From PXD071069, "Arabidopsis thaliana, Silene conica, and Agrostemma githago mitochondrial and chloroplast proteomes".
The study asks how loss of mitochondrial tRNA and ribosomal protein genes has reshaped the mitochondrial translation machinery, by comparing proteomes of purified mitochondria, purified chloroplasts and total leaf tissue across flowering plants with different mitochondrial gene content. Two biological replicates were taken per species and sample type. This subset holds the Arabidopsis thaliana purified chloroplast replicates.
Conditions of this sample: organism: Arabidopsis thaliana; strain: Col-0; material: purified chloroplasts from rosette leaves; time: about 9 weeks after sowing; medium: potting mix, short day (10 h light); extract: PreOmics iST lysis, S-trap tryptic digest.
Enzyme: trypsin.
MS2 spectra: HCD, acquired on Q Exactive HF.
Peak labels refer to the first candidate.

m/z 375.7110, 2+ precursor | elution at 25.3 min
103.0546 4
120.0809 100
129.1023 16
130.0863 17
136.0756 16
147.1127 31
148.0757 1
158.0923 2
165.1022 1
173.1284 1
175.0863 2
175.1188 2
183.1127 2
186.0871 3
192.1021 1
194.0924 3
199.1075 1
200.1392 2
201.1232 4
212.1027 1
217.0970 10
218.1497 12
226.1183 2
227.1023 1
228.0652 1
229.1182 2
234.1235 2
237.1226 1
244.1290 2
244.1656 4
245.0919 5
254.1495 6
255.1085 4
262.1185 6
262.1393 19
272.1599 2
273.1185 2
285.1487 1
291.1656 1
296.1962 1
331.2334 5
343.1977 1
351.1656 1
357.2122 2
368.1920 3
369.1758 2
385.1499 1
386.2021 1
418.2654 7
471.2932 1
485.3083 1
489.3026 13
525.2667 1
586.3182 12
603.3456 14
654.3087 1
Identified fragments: 120.0809 (imm(F)), 129.1023 (y1-H2O), 130.0863 (y1-NH3), 147.1127 (y1), 158.0923 (int(NA-CO)), 186.0871 (int(NA)), 200.1392 (y2-H2O), 201.1232 (y2-NH3), 218.1497 (y2), 234.1235 (a2), 245.0919 (b2-NH3), 254.1495 (int(ASL-H2O)), 255.1085 (int(NAS-H2O)), 262.1185 (b2), 272.1599 (int(ASL)), 273.1185 (int(NAS)), 331.2334 (y3), 343.1977 (int(ASLA)), 386.2021 (int(NASL)), 418.2654 (y4), 471.2932 (y5-H2O), 489.3026 (y5), 586.3182 (y6-NH3), 603.3456 (y6)
Leading candidate: FNASLAK
Chance of being right: 99%
Lower-ranked matches: n/a
Chemical formula: C34H55N9O10
Calculated mass: 749.4072 Da
Precursor error: +0.3 ppm
Share of listed intensity explained: 74%
Backbone bonds with an ion: 6 of 6
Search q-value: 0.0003
Measured neutral mass: 749.407 Da
Order not shown by the fragments: none